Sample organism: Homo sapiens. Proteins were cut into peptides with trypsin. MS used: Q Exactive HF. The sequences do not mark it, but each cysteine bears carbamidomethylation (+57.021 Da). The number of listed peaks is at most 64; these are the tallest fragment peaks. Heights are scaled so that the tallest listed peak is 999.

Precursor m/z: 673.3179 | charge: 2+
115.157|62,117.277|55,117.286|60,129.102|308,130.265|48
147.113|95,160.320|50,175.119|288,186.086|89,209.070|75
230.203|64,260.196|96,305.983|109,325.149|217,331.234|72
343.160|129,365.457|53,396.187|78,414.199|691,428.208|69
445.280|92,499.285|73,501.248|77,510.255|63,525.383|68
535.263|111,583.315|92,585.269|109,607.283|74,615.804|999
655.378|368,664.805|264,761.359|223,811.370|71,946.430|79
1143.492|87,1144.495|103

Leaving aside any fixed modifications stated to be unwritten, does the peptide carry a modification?
Modifications to report: none.

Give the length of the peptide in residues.
11 residues.

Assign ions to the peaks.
[(175.119, "y1"), (535.263, "y4"), (585.269, "b5"), (607.283, "y10-NH3 2+"), (615.804, "y10 2+"), (664.805, "p-NH3 2+"), (761.359, "y6"), (811.370, "b7"), (946.430, "y8")]

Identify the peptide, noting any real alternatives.
DRQGQPESCLR
Certainty: firm, 99%
Close rivals: none in contention